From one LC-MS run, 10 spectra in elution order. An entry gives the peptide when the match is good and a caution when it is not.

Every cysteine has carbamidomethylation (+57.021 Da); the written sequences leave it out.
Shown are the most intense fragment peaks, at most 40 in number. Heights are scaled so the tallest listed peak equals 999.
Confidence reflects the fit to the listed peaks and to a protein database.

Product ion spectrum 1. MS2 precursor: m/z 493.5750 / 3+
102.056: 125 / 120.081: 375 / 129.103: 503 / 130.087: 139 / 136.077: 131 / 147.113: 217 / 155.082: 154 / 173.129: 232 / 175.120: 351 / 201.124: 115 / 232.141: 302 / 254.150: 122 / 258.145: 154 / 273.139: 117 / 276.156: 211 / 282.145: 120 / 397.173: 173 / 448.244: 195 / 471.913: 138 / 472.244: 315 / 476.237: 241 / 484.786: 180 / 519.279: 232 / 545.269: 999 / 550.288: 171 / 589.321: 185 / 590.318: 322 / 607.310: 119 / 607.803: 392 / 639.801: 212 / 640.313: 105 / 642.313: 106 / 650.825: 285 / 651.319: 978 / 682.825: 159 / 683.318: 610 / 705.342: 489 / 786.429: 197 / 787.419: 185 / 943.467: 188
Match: LSN(deam)RPAFM(ox)PSEGR
Reliability: 90%
Other candidates: n/a
Peak assignments:
| m/z | ion |
|---|---|
| 175.120 | y1 |
| 232.141 | y2 |
| 545.269 | y5 |
| 273.139 | y5++ |
| 639.801 | y11++ |
| 683.318 | y12++ |
| 201.124 | b2 |
| 787.419 | b7 |
| 943.467 | y9-CH4SO |
| 607.803 | y11-CH4SO++ |
| 651.319 | y12-CH4SO++ |
| 173.129 | a2 |
| 472.244 | p-CH4SO+++ |
| 102.056 | immonium E |
| 120.081 | immonium F |

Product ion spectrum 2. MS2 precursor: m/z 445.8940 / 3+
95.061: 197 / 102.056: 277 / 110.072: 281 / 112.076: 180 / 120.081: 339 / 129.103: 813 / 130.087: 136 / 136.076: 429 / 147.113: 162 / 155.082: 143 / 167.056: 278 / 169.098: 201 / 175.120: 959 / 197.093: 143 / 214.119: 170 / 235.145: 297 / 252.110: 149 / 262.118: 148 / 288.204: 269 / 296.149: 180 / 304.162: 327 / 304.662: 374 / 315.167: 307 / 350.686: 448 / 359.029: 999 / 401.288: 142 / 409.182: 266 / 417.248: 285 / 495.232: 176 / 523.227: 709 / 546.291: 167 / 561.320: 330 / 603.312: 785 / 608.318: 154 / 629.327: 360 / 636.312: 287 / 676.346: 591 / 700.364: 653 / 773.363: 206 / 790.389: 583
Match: (fo)-KDHNIPGELER
Reliability: 50%
Other candidates: K(fo)DHNIPGELER (prob. 15%)
The site of the modification is ambiguous.
Peak assignments (first sequence):
| m/z | ion |
|---|---|
| 175.120 | y1 |
| 304.162 | y2 |
| 417.248 | y3 |
| 546.291 | y4 |
| 603.312 | y5 |
| 700.364 | y6 |
| 350.686 | y6++ |
| 409.182 | b3 |
| 523.227 | b4 |
| 262.118 | b4++ |
| 636.312 | b5 |
| 790.389 | b7 |
| 773.363 | b7-NH3 |
| 129.103 | a1 |
| 495.232 | a4 |
| 608.318 | a5 |
| 155.082 | internal PG |
| 252.110 | internal HN |
| 102.056 | immonium E |
| 110.072 | immonium H |

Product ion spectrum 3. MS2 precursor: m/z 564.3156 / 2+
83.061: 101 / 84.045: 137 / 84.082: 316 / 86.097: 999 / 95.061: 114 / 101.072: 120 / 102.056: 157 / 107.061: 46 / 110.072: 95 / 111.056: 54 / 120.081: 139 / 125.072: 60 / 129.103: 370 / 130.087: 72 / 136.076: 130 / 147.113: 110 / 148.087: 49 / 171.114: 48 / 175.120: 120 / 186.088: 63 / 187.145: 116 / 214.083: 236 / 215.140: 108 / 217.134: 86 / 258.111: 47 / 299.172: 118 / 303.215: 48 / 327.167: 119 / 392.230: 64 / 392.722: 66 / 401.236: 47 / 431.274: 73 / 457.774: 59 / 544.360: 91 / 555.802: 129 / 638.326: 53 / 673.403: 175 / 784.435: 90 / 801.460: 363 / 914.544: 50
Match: (fo)-NAIQEIQRK
Reliability: 85%
Other candidates: n/a
Peak assignments:
| m/z | ion |
|---|---|
| 147.113 | y1 |
| 303.215 | y2 |
| 431.274 | y3 |
| 544.360 | y4 |
| 673.403 | y5 |
| 801.460 | y6 |
| 401.236 | y6++ |
| 914.544 | y7 |
| 457.774 | y7++ |
| 214.083 | b2 |
| 327.167 | b3 |
| 129.103 | y1-H2O |
| 130.087 | y1-NH3 |
| 784.435 | y6-NH3 |
| 392.230 | y6-H2O++ |
| 392.722 | y6-NH3++ |
| 186.088 | a2 |
| 299.172 | a3 |
| 555.802 | p-NH3++ |
| 258.111 | internal QE |
| 84.045 | immonium E-H2O |
| 84.082 | immonium K-NH3 |
| 86.097 | immonium L/I |
| 101.072 | immonium Q |
| 102.056 | immonium E |

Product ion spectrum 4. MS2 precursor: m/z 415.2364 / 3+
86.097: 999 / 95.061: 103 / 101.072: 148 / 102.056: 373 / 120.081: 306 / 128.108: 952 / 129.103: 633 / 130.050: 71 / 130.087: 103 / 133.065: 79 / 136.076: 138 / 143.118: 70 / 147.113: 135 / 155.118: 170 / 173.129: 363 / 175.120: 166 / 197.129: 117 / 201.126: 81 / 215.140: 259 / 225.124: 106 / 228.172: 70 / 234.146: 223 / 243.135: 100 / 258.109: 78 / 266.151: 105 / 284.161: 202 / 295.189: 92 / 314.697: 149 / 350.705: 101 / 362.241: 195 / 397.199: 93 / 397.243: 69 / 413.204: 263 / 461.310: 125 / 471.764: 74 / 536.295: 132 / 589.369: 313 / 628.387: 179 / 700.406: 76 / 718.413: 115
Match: (ac)-LQELEGAVKSK
Reliability: 90%
Other candidates: n/a
Peak assignments:
| m/z | ion |
|---|---|
| 147.113 | y1 |
| 234.146 | y2 |
| 362.241 | y3 |
| 461.310 | y4 |
| 589.369 | y6 |
| 295.189 | y6++ |
| 718.413 | y7 |
| 284.161 | b2 |
| 413.204 | b3 |
| 129.103 | y1-H2O |
| 130.087 | y1-NH3 |
| 700.406 | y7-H2O |
| 350.705 | y7-H2O++ |
| 471.764 | y9-H2O++ |
| 536.295 | y10-NH3++ |
| 266.151 | b2-H2O |
| 128.108 | a1 |
| 215.140 | internal EL-CO |
| 225.124 | internal EL-H2O |
| 228.172 | internal VK |
| 243.135 | internal EL |
| 258.109 | internal QE |
| 86.097 | immonium L/I |
| 101.072 | immonium Q |
| 102.056 | immonium E |

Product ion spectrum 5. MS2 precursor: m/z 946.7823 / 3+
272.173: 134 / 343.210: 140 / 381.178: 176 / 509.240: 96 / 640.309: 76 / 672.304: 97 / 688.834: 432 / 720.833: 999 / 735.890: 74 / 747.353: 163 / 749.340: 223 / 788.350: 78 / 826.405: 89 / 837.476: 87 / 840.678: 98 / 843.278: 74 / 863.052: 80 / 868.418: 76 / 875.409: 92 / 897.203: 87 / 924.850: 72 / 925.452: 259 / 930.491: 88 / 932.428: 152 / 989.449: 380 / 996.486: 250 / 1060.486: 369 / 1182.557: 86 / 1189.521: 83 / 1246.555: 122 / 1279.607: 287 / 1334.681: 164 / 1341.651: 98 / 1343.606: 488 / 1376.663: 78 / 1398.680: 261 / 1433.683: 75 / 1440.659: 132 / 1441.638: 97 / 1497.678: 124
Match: IKSMFLQM(diox)GTTAGPPGEAGGGAGM(ox)AEAPR
Reliability: 20%
Other candidates: IKSM(diox)FLQMGTTAGPPGEAGGGAGM(ox)AEAPR (prob. 15%)
The site of the modification is ambiguous.
Peak assignments (first sequence):
| m/z | ion |
|---|---|
| 272.173 | y2 |
| 343.210 | y3 |
| 747.353 | y7 |
| 875.409 | y9 |
| 932.428 | y10 |
| 989.449 | y11 |
| 1060.486 | y12 |
| 1189.521 | y13 |
| 1246.555 | y14 |
| 1343.606 | y15 |
| 672.304 | y15++ |
| 1440.659 | y16 |
| 720.833 | y16++ |
| 1497.678 | y17 |
| 749.340 | y17++ |
| 1341.651 | b12 |
| 1398.680 | b13 |
| 925.452 | b18++ |
| 996.486 | y12-CH4SO |
| 1182.557 | y14-CH4SO |
| 1279.607 | y15-CH4SO |
| 640.309 | y15-CH4SO++ |
| 1376.663 | y16-CH4SO |
| 688.834 | y16-CH4SO++ |
| 1433.683 | y17-CH4SO |
| 381.178 | internal PPGE |
| 509.240 | internal PPGEAG |

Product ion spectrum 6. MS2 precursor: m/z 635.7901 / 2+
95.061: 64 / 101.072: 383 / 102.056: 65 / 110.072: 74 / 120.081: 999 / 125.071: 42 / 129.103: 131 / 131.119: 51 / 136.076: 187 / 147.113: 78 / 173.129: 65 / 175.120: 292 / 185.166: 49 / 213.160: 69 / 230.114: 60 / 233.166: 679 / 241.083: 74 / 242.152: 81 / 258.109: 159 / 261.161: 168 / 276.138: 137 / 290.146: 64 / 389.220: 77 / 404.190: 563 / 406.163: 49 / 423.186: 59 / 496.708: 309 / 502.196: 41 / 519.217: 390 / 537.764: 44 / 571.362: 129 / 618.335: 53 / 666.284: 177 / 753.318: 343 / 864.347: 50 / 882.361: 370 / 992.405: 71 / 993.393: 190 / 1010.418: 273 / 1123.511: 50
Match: FLQESFN(deam)NDR
Reliability: 95%
Other candidates: n/a
Peak assignments:
| m/z | ion |
|---|---|
| 175.120 | y1 |
| 290.146 | y2 |
| 404.190 | y3 |
| 519.217 | y4 |
| 666.284 | y5 |
| 753.318 | y6 |
| 882.361 | y7 |
| 1010.418 | y8 |
| 1123.511 | y9 |
| 261.161 | b2 |
| 389.220 | b3 |
| 864.347 | y7-H2O |
| 992.405 | y8-H2O |
| 993.393 | y8-NH3 |
| 496.708 | y8-H2O++ |
| 233.166 | a2 |
| 230.114 | internal QE-CO |
| 242.152 | internal LQ |
| 258.109 | internal QE |
| 101.072 | immonium Q |
| 102.056 | immonium E |
| 120.081 | immonium F |

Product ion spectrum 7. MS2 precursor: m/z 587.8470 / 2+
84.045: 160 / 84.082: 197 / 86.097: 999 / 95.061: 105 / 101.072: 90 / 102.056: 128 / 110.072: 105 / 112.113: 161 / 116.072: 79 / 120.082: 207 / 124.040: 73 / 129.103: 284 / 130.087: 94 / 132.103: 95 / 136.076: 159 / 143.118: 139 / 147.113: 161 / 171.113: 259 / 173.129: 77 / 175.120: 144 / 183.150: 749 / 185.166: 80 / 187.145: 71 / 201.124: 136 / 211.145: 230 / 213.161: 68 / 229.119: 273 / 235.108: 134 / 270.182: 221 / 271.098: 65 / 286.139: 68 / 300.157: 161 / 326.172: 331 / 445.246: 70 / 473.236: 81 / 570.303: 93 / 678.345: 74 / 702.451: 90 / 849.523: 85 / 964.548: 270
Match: (+26)-ALDFIASKGVK
Reliability: 35%
Other candidates: n/a
Peak assignments:
| m/z | ion |
|---|---|
| 147.113 | y1 |
| 702.451 | y7 |
| 849.523 | y8 |
| 964.548 | y9 |
| 211.145 | b2 |
| 326.172 | b3 |
| 473.236 | b4 |
| 129.103 | y1-H2O |
| 130.087 | y1-NH3 |
| 183.150 | a2 |
| 445.246 | a4 |
| 201.124 | internal LD-CO |
| 229.119 | internal LD |
| 84.082 | immonium K-NH3 |
| 86.097 | immonium L/I |
| 120.082 | immonium F |

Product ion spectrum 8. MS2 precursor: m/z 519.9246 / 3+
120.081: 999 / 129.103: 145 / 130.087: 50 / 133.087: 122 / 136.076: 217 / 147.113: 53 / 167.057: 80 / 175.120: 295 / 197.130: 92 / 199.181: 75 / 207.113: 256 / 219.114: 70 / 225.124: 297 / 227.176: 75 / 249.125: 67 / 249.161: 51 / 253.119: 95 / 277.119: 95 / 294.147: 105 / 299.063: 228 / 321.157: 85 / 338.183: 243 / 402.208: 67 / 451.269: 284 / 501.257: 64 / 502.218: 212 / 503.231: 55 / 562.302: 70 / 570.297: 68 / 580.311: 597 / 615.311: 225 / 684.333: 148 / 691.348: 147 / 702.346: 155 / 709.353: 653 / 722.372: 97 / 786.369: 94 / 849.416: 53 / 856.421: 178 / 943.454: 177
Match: KN(deam)NSGLSFEELYR
Reliability: 55%
Other candidates: KNN(deam)SGLSFEELYR (prob. 40%)
The site of the modification is ambiguous.
Peak assignments (first sequence):
| m/z | ion |
|---|---|
| 175.120 | y1 |
| 338.183 | y2 |
| 451.269 | y3 |
| 580.311 | y4 |
| 709.353 | y5 |
| 856.421 | y6 |
| 943.454 | y7 |
| 615.311 | b6 |
| 702.346 | b7 |
| 849.416 | b8 |
| 321.157 | y2-NH3 |
| 562.302 | y4-H2O |
| 691.348 | y5-H2O |
| 684.333 | b7-H2O |
| 249.125 | internal FE-CO |
| 277.119 | internal FE |
| 120.081 | immonium F |
| 136.076 | immonium Y |

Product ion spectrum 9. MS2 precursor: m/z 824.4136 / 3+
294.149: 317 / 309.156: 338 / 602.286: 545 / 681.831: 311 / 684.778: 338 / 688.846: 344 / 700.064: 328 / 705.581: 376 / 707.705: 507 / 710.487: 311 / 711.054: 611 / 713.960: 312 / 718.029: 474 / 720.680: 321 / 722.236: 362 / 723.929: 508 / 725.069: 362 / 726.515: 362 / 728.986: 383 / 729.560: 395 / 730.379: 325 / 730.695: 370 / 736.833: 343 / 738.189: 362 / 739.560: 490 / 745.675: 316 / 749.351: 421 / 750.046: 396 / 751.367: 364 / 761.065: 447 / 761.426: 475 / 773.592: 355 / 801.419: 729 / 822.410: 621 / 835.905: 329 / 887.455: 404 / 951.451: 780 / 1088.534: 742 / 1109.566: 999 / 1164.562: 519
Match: AKPVFEEPPNPTNVEASLQQ(deam)M(ox)K
Reliability: 50%
Other candidates: AKPVFEEPPNPTNVEASLQ(deam)QM(ox)K (prob. 40%)
The site of the modification is ambiguous.
Peak assignments (first sequence):
| m/z | ion |
|---|---|
| 294.149 | y2 |
| 751.367 | y6 |
| 822.410 | y7 |
| 951.451 | y8 |
| 1164.562 | y10 |
| 681.831 | y12++ |
| 835.905 | y15++ |
| 801.419 | b7 |
| 1109.566 | b10 |
| 887.455 | y8-CH4SO |
| 309.156 | internal PPN |
| 602.286 | internal PVFEE |

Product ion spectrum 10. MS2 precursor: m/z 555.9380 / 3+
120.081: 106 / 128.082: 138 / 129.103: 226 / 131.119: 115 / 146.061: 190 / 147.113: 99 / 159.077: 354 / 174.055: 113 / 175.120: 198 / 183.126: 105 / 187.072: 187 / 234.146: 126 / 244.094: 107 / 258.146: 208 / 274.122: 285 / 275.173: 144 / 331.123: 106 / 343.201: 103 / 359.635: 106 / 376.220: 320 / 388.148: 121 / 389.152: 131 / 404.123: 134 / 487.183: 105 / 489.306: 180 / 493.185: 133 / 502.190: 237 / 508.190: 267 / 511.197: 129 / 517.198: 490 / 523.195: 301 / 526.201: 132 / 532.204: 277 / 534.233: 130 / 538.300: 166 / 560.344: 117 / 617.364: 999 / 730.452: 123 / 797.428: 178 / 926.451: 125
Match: ICDQW(kyn)DNLGALTQK
Reliability: 85%
Other candidates: n/a
Peak assignments:
| m/z | ion |
|---|---|
| 147.113 | y1 |
| 275.173 | y2 |
| 376.220 | y3 |
| 489.306 | y4 |
| 560.344 | y5 |
| 617.364 | y6 |
| 730.452 | y7 |
| 274.122 | b2 |
| 389.152 | b3 |
| 129.103 | y1-H2O |
| 258.146 | y2-NH3 |
| 343.201 | internal LTQ |
| 404.123 | internal CDQ |

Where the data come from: The study covers Homo sapiens and Mus musculus. Sample details: material: cortex; genotype: wild type; treatment: immunoprecipitation with anti-CUL3; time: adult; extract: immunoprecipitate. Peptides were generated by digestion with trypsin. The mass spectrometer used was Q Exactive, with HCD as the fragmentation method.